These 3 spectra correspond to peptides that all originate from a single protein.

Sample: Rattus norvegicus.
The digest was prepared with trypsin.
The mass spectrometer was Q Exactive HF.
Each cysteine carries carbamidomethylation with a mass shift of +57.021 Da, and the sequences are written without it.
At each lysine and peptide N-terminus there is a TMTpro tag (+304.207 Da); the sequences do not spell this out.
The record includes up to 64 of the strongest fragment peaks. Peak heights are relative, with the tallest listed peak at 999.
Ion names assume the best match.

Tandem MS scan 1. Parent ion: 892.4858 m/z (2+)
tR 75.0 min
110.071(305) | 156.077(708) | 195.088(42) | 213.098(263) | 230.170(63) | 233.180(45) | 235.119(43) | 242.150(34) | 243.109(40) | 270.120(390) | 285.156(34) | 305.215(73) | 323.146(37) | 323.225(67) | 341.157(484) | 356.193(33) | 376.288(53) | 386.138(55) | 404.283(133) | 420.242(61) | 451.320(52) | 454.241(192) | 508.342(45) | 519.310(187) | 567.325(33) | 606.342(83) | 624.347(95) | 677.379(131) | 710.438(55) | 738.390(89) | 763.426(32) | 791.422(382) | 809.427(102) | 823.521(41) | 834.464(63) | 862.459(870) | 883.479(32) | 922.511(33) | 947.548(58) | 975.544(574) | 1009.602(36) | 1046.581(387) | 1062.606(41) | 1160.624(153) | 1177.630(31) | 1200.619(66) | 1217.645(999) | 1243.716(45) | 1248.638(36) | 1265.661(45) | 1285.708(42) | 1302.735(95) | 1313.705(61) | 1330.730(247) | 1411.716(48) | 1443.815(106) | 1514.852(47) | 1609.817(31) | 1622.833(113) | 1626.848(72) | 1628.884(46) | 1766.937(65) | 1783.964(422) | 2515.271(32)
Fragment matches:
- 156.08: y1 +H
- 213.10: y2 +G
- 270.12: y3 +G
- 341.16: y4 +A
- 454.24: y5 +I
- 567.33: y6 +L
- 624.35: y7 +G
- 738.39: y8 +N
- 809.43: y9 +A
- 922.51: y10 +L
- 1265.66: y14
- 404.28: b1 +V
- 519.31: b2 +D
- 606.34: b3 +S
- 677.38: b4 +A
- 791.42: b5 +N
- 862.46: b6 +A
- 975.54: b7 +L
- 1046.58: b8 +A
- 1160.62: b9 +N
- 1217.65: b10 +G
- 1330.73: b11 +L
- 1443.82: b12 +I
- 1514.85: b13 +A
- 1628.88: b15 +GG
- 195.09: y2-18
- 323.15: y4-18
- 1248.64: y14-17
- 1200.62: b10-17
- 1313.71: b11-17
- 376.29: a1
- 763.43: a5
- 834.46: a6
- 947.55: a7
- 1302.74: a11
- 883.48: p-18^2+
- 1783.96: p
- 242.15: internal IAG
- 243.11: internal ANG
- 285.16: internal NGL
- 356.19: internal LANG
- 110.07: imm. H
- 305.22: whole tag
Candidate sequences:
1. VDSANALANGLIAGGH (99%)

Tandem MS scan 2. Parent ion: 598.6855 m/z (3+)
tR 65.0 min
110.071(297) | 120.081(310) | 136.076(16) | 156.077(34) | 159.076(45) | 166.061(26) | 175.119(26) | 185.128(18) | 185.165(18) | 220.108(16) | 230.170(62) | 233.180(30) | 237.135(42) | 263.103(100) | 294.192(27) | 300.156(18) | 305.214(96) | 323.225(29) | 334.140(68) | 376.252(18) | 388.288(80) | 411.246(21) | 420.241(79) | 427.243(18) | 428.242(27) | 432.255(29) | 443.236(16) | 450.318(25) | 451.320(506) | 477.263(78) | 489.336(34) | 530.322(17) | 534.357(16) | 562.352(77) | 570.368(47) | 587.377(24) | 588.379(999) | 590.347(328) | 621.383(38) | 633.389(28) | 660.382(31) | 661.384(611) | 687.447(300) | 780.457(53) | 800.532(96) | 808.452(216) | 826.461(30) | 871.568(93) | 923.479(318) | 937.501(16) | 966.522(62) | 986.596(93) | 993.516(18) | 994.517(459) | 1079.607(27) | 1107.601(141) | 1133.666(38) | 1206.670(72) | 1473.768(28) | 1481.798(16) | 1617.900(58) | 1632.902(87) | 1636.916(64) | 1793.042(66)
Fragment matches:
- 451.32: y1 +K
- 588.38: y2 +H
- 687.45: y3 +V
- 800.53: y4 +I
- 871.57: y5 +A
- 986.60: y6 +N[Deamidated]
- 1133.67: y7 +F
- 420.24: b1 +D
- 477.26: b2 +G
- 590.35: b3 +L
- 661.38: b4 +A
- 808.45: b5 +F
- 923.48: b6 +N[Deamidated]
- 994.52: b7 +A
- 1107.60: b8 +I
- 1206.67: b9 +V
- 570.37: y2-18
- 562.35: a3
- 633.39: a4
- 780.46: a5
- 966.52: a7
- 1079.61: a8
- 185.13: internal LA
- 237.14: internal VH
- 263.10: internal FN[Deamidated]
- 300.16: internal N[Deamidated]AI
- 334.14: internal AFN[Deamidated]
- 110.07: imm. H
- 120.08: imm. F
- 305.21: whole tag
Candidate sequences:
1. DGLAFN[Deamidated]AIVHK (99%)

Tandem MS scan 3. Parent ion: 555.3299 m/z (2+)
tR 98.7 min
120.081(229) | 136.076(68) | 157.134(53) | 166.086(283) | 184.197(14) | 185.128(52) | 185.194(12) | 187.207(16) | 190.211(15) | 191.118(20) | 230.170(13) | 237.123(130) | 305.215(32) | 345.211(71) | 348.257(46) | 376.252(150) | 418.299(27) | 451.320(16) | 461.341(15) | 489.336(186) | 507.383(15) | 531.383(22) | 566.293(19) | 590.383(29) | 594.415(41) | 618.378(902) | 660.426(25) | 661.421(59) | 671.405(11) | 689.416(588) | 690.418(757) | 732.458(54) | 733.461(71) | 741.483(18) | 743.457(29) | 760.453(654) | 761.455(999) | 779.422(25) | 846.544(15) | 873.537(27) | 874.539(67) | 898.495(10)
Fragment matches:
- 166.09: y1 +F
- 237.12: y2 +A
- 376.25: b1 +A
- 489.34: b2 +L
- 618.38: b3 +E
- 689.42: b4 +A
- 760.45: b5 +A
- 873.54: b6 +L
- 671.41: b4-18
- 348.26: a1
- 461.34: a2
- 590.38: a3
- 661.42: a4
- 732.46: a5
- 157.13: internal AL-28
- 185.13: internal AL
- 120.08: imm. F
- 305.22: whole tag
Candidate sequences:
1. ALEAALAF (99%)

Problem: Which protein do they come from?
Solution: Spectrin beta chain, non-erythrocytic 2 (Sptbn2, Q9QWN8).